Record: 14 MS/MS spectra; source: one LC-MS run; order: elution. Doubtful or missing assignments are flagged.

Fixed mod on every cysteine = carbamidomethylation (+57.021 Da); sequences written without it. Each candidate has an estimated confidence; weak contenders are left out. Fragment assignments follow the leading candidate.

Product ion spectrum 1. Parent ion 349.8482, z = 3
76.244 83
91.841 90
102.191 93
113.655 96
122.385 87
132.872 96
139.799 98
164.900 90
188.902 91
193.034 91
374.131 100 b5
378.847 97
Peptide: GGGDSQKRSR
How sure: 60%
Close rivals: nothing close

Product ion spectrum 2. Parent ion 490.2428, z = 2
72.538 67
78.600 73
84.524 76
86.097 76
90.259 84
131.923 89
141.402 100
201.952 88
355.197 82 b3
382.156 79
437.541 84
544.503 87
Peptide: EKPM(ox)ETTK
How sure: 60%
Close rivals: nothing close

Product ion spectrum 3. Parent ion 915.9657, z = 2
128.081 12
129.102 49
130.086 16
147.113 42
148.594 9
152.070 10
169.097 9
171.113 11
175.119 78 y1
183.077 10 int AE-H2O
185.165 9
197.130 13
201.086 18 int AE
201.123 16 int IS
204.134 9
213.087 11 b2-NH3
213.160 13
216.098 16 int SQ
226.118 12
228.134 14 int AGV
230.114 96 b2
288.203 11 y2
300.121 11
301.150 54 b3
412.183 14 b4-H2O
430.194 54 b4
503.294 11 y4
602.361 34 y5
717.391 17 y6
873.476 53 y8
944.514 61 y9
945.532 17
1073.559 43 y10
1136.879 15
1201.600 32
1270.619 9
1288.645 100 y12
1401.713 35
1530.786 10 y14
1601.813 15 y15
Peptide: TQAEISQEAGVDVSQLR
How sure: 99%
Close rivals: nothing close
Calculated mass: 1829.9119 Da

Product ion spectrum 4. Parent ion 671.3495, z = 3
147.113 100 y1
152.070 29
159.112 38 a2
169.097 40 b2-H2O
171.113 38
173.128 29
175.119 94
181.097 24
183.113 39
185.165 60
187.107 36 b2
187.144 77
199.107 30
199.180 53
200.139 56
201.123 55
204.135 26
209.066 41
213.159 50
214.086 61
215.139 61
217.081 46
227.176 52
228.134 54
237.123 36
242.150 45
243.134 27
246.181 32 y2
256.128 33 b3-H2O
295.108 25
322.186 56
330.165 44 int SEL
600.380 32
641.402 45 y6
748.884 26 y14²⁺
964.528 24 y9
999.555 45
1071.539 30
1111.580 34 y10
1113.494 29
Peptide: VSSELVTGQFADHPAVQVK
How sure: 90%
Close rivals: nothing close
Calculated mass: 2011.0375 Da
Organism: Taeniopygia guttata

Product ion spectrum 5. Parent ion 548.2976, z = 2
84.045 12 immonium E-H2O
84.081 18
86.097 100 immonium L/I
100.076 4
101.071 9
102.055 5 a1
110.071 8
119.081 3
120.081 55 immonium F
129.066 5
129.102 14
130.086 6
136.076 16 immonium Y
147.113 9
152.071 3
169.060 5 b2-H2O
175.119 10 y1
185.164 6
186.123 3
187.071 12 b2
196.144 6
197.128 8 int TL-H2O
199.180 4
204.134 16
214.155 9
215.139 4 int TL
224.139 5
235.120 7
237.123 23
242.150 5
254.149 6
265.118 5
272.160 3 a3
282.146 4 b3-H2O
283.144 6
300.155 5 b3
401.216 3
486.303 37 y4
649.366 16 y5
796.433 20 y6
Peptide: EGIFYPTLR
How sure: 99%
Close rivals: nothing close
Calculated mass: 1094.5760 Da
Organism: Taeniopygia guttata

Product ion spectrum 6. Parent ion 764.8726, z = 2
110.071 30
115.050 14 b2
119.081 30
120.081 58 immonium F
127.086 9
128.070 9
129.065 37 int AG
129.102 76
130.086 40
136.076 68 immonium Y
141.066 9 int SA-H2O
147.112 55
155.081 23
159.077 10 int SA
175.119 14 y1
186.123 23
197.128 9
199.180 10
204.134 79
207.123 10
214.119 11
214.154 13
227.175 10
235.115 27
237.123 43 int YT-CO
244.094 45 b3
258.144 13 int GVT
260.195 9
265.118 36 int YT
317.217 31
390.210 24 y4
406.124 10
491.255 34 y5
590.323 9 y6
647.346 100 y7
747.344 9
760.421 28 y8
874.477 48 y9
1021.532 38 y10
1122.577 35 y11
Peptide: GGEYTFNIGVTSAGR
How sure: 99%
Close rivals: nothing close
Calculated mass: 1527.7318 Da
Organism: Taeniopygia guttata

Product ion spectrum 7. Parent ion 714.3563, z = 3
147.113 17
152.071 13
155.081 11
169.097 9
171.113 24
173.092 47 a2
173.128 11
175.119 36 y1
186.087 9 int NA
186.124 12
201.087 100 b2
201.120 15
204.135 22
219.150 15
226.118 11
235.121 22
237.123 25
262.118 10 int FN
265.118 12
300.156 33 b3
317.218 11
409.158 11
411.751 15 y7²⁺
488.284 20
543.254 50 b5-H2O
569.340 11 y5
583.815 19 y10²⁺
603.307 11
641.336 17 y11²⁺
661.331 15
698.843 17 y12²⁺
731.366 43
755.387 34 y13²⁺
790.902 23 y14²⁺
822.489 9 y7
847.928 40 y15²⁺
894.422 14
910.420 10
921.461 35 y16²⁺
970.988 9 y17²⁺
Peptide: AEVFNALDDQSEPRPPLSR
How sure: 99%
Close rivals: nothing close
Calculated mass: 2140.0549 Da
Organism: Taeniopygia guttata

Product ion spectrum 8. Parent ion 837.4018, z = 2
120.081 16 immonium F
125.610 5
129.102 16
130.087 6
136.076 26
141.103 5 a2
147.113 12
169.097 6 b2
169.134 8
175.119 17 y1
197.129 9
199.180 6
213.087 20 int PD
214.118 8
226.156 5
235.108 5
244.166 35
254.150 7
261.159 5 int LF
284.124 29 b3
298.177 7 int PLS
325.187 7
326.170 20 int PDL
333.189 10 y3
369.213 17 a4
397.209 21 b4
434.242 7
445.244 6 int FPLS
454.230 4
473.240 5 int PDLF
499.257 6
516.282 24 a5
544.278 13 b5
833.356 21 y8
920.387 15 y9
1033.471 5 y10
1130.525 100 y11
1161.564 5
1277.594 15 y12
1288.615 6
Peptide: APDLFPLSPCGADSAR
How sure: 99%
Close rivals: nothing close
Calculated mass: 1672.7879 Da
Organism: Taeniopygia guttata

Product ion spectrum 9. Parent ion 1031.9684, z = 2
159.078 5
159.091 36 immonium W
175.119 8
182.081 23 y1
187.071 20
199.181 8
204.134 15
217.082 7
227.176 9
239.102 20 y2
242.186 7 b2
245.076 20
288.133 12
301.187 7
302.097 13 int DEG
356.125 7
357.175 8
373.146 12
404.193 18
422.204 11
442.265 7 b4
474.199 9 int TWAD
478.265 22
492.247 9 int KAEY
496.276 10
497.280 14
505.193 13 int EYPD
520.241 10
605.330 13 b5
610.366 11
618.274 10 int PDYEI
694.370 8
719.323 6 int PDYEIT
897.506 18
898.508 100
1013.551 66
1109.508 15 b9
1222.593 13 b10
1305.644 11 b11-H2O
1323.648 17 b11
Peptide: LKAEYPDYEITWADEGY
How sure: 99%
Close rivals: nothing close
Calculated mass: 2061.9208 Da
Organism: Taeniopygia guttata

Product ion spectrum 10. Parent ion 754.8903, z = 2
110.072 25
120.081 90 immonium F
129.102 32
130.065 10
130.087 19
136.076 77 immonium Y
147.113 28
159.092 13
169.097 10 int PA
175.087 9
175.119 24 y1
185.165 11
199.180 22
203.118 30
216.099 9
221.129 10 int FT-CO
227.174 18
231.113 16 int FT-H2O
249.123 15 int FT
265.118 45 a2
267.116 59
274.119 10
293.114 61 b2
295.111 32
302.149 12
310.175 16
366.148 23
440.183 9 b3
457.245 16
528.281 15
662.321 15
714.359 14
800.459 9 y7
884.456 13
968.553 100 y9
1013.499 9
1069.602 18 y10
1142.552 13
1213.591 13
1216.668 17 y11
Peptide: YEFTPAEIAQLAR
How sure: 90%
Close rivals: nothing close
Calculated mass: 1507.7671 Da
Organism: Taeniopygia guttata
Looks chimeric with: M(ox)FAEEGIWAFYK [z=2] - 147.113 = y1 | 295.111 = b2 | 310.175 = y2 | 366.148 = b3 | 457.245 = y3 | 528.281 = y4 | 714.359 = y5 | 1142.552 = y9 | 1213.591 = y10

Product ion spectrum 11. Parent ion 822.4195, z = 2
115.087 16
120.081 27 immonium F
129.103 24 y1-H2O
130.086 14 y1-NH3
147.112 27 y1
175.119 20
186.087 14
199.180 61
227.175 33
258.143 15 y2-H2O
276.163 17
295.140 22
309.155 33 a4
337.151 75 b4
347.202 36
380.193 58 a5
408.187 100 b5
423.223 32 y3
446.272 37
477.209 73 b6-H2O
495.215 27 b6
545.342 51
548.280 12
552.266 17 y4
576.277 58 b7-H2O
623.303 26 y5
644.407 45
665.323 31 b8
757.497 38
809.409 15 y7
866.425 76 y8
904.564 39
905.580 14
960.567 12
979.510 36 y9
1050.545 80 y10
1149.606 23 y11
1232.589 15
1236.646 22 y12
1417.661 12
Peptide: (pyro)-QAGPASVALGSVAEFEK
How sure: 99%
Close rivals: nothing close
Calculated mass: 1642.8203 Da
Organism: Taeniopygia guttata

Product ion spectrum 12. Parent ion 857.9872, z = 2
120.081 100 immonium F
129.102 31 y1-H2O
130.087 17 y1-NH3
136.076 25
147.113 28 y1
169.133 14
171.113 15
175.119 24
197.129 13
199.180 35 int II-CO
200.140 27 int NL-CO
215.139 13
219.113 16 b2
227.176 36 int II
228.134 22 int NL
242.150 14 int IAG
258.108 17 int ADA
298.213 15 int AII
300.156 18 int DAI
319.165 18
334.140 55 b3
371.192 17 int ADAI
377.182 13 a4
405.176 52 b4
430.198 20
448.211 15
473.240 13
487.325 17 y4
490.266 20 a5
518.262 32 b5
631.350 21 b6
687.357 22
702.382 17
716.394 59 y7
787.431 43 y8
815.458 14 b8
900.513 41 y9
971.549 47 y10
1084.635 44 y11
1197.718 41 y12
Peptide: FADAIILAIAGGDNLLK
How sure: 99%
Close rivals: nothing close
Calculated mass: 1713.9665 Da
Organism: Taeniopygia guttata

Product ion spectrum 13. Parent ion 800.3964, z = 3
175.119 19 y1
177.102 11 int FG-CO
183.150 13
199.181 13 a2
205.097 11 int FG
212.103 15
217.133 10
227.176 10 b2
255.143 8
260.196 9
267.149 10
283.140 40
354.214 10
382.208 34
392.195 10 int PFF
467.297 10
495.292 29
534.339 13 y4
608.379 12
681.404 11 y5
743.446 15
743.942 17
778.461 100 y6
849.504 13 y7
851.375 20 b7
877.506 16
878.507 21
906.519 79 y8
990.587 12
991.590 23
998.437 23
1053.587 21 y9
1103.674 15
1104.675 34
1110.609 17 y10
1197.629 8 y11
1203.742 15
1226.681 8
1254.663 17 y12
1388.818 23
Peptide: LLAM(ox)M(ox)CVFFGSGFGAPFFIVR
How sure: 99%
Close rivals: nothing close
Calculated mass: 2398.1676 Da
Looks chimeric with: IPGGAVLIFEVELLK [z=2] - 260.196 = y2 | 495.292 = b6 | 608.379 = b7 | 877.506 = y7 | 990.587 = y8 | 1103.674 = y9

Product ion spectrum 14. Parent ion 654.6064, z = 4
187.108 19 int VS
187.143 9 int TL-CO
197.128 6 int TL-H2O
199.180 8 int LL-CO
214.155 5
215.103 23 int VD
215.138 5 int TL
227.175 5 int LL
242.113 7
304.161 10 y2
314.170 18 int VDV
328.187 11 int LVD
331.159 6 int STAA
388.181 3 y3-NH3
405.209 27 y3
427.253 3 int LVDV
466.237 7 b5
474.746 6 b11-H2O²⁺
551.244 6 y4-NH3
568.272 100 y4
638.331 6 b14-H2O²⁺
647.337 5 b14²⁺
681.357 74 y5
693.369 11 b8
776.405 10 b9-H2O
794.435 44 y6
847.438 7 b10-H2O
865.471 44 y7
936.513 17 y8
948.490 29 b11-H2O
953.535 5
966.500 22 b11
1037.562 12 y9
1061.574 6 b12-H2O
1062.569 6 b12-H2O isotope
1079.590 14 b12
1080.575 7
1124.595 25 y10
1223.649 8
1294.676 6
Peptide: GGTLHGGLTATLVDVVSTAALLYTER
How sure: 99%
Close rivals: nothing close
Calculated mass: 2614.3966 Da

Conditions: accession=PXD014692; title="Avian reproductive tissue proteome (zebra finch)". The sample under study is from Taeniopygia guttata. Sample details: run type: fraction series; extract: RIPA buffer protein extract, SDS-PAGE in-gel tryptic digest. Proteins were digested with trypsin. Spectra were recorded on Q Exactive using HCD fragmentation.